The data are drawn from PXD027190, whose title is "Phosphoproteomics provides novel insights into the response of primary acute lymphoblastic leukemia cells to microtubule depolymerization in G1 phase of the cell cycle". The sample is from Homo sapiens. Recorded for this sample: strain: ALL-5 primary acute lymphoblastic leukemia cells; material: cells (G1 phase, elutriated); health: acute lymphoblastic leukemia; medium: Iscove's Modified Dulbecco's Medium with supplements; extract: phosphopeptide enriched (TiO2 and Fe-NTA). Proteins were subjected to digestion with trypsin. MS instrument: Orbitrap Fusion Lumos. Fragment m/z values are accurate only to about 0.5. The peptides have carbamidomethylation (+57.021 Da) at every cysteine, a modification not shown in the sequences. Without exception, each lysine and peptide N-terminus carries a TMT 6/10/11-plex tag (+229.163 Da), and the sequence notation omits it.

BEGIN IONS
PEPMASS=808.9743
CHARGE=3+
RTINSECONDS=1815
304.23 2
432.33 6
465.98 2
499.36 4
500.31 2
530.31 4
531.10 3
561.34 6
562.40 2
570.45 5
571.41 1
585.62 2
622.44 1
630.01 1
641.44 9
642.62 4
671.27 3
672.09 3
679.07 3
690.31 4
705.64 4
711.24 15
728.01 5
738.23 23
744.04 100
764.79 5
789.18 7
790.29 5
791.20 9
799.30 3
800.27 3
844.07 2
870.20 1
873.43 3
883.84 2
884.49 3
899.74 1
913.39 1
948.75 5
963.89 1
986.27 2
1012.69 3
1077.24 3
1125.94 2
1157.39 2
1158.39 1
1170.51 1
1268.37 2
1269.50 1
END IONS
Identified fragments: 304.23 (y2 +ER), 432.33 (y3 +Q), 561.34 (y4 +E), 690.31 (y5 +E), 1268.37 (y9), 728.01 (y11++ +GE), 499.36 (b3 +GLV), 570.45 (b4 +A), 641.44 (b5 +A), 1125.94 (b17++), 1170.51 (y9-H3PO4), 844.07 (y13-H3PO4++), 530.31 (b9-H3PO4++), 671.27 (b11-H3PO4++), 711.24 (b11-H2O++), 1012.69 (b16-H3PO4++), 1077.24 (b17-H3PO4++), 500.31 (b3 13C), 562.40 (y4 13C), 571.41 (b4 13C), 642.62 (b5 13C), 1269.50 (y9 13C)
Interpretation: GLVAAYS[+79.9663]GES[+79.9663]DS[+79.9663]EEEQER - 90%; GLVAAY[+79.9663]SGES[+79.9663]DS[+79.9663]EEEQER - 5%
Elemental formula: C87[13C]4H145N23[15N]O47P3
Source protein: RNA-binding protein 10 (RBM10, P98175)
Location: 727-744
Order not fixed by the main ion series: G1-V3, Y6-S7, G8-E9, S10-E13